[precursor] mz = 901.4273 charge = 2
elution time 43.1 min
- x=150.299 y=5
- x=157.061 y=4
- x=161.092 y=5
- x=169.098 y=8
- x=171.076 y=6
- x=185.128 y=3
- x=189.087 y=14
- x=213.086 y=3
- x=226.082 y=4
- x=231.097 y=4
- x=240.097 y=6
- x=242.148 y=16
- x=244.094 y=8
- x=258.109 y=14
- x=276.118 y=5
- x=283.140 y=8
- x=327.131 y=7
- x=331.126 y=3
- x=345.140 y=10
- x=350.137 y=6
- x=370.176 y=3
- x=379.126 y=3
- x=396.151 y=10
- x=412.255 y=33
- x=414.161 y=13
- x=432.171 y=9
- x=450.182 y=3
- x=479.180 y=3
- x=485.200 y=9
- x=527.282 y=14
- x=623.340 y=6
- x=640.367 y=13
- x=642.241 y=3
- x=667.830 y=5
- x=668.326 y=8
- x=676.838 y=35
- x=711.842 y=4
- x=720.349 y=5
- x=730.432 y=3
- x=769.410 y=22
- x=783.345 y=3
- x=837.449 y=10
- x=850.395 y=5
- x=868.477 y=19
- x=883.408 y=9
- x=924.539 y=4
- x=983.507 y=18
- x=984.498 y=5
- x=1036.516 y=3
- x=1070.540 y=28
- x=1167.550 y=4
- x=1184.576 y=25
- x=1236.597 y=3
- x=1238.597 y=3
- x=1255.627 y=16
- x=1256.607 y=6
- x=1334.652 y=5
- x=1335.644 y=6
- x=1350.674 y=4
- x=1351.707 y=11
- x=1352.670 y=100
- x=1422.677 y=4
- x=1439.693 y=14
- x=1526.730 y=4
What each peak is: 161.092 -> a2, 169.098 -> int(PA), 171.076 -> b2-H2O, 185.128 -> y1, 189.087 -> b2, 242.148 -> y2, 258.109 -> b3-H2O, 276.118 -> b3, 283.140 -> int(PAN), 345.140 -> b4-H2O, 370.176 -> int(SPAN), 412.255 -> y4, 432.171 -> b5-H2O, 450.182 -> b5, 485.200 -> int(PANSD), 527.282 -> y5, 623.340 -> y6-NH3, 640.367 -> y6, 667.830 -> y13-H2O 2+, 668.326 -> y13-NH3 2+, 676.838 -> y13 2+, 711.842 -> y14-NH3 2+, 720.349 -> y14 2+, 769.410 -> y7, 868.477 -> y8, 983.507 -> y9, 1070.540 -> y10, 1167.550 -> y11-NH3, 1184.576 -> y11, 1238.597 -> y12-NH3, 1255.627 -> y12, 1334.652 -> y13-H2O, 1335.644 -> y13-NH3, 1352.670 -> y13, 1422.677 -> y14-NH3, 1439.693 -> y14, 1526.730 -> y15
Assignment: TSSSSPANSDVEIDGIGR[Label:13C(6)15N(4)]
Assignment confidence: 0.99
Calculated monoisotopic mass: 1800.8365 Da
Share of listed intensity explained: 77%
Bonds covered: 15 of 17

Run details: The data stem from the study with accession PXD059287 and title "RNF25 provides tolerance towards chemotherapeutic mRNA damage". organism=Homo sapiens. Sample conditions: strain: HAP1; material: cells; dose: 5 µM; time: 4 hours; extract: diGly (ubiquitin remnant) peptide enrichment. Digestion protease: trypsin. Fragment spectra were generated by HCD and measured on Q Exactive Plus.